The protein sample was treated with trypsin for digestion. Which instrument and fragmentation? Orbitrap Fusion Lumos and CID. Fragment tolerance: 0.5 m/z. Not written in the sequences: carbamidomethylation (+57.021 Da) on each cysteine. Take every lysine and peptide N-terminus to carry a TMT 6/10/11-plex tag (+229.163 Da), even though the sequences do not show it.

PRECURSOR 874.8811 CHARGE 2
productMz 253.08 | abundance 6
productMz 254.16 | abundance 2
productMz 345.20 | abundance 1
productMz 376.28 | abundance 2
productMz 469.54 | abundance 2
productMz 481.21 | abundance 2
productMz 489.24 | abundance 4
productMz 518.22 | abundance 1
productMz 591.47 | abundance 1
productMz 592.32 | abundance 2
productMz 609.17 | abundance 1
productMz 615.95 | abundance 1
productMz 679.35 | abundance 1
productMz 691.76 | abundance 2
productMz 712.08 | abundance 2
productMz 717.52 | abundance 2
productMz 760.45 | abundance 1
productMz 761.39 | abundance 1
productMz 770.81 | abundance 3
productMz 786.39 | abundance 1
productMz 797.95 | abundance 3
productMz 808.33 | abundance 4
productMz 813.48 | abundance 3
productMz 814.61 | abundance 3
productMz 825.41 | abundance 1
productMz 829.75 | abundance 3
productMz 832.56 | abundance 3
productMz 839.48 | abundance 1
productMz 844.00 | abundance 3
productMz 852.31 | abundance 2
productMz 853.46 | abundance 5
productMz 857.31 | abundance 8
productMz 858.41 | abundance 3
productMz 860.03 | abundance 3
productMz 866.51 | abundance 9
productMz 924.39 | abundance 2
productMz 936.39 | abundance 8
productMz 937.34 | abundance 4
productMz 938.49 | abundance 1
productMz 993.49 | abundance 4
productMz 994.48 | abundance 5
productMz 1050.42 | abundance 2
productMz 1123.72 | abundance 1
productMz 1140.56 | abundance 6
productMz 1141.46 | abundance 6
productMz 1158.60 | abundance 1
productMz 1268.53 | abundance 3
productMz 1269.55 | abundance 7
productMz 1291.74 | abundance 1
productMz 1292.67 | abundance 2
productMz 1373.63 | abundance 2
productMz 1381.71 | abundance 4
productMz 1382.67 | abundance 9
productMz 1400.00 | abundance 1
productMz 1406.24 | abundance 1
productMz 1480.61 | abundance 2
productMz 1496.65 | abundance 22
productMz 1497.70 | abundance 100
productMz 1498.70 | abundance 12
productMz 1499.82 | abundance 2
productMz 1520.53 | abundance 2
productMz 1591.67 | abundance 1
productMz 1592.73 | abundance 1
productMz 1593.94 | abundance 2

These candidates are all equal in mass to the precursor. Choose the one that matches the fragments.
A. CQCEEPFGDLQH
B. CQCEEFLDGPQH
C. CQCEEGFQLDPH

C (CQCEEGFQLDPH). Compare the matched b and y ions: 5 for A, 5 for B and 13 for C.

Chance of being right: 0.99
Identified fragments: 253.08 = y2; 813.48 = y7; 936.39 = b5; 993.49 = b6; 1140.56 = b7; 1268.53 = b8; 1381.71 = b9; 1496.65 = b10; 937.34 = b5 M+1